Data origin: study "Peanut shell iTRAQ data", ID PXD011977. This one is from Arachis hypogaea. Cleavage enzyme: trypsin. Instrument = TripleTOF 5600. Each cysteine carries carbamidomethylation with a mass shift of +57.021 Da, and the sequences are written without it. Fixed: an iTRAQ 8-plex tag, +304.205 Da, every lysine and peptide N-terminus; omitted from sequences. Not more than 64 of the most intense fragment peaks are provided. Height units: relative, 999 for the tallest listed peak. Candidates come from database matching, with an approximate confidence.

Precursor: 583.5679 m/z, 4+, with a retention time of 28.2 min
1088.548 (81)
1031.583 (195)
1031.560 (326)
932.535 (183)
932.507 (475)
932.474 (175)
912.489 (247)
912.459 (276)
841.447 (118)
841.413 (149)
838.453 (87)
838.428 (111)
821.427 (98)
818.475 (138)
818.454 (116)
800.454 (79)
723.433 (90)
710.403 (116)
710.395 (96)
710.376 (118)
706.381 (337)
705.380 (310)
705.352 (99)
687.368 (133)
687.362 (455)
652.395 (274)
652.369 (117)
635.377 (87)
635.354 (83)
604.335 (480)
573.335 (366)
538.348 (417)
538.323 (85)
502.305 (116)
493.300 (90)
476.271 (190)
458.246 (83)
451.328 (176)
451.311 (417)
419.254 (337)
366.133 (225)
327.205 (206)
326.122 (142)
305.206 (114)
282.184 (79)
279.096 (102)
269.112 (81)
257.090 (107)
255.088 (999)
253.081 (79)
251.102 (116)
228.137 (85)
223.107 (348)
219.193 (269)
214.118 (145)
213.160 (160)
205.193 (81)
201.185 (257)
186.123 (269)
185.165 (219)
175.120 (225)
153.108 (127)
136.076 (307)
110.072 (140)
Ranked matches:
1) NGQTLNVLVSYDANSK (99%)
Modifications: only the fixed ones
Share of listed intensity explained: 32%
Bonds covered: 13 of 15
Peak assignments:
1088.548 (81) y7+
1031.583 (195) b7+
1031.560 (326) ?
932.535 (183) ?
932.507 (475) b6+
932.474 (175) ?
912.489 (247) ?
912.459 (276) ?
841.447 (118) ?
841.413 (149) ?
838.453 (87) y5+
838.428 (111) ?
821.427 (98) y5-NH3+
818.475 (138) b5+
818.454 (116) ?
800.454 (79) b5-H2O+
723.433 (90) y4+
710.403 (116) ?
710.395 (96) ?
710.376 (118) ?
706.381 (337) ?
705.380 (310) b4+
705.352 (99) ?
687.368 (133) b4-H2O+
687.362 (455) ?
652.395 (274) y3+
652.369 (117) ?
635.377 (87) ?
635.354 (83) ?
604.335 (480) b3+
573.335 (366) ?
538.348 (417) y2+
538.323 (85) ?
502.305 (116) ?
493.300 (90) ?
476.271 (190) b2+
458.246 (83) ?
451.328 (176) ?
451.311 (417) y1+
419.254 (337) b1+
366.133 (225) ?
327.205 (206) ?
326.122 (142) ?
305.206 (114) ?
282.184 (79) ?
279.096 (102) ?
269.112 (81) ?
257.090 (107) ?
255.088 (999) ?
253.081 (79) ?
251.102 (116) ?
228.137 (85) ?
223.107 (348) ?
219.193 (269) ?
214.118 (145) ?
213.160 (160) ?
205.193 (81) ?
201.185 (257) ?
186.123 (269) ?
185.165 (219) ?
175.120 (225) ?
153.108 (127) ?
136.076 (307) imm. Y
110.072 (140) ?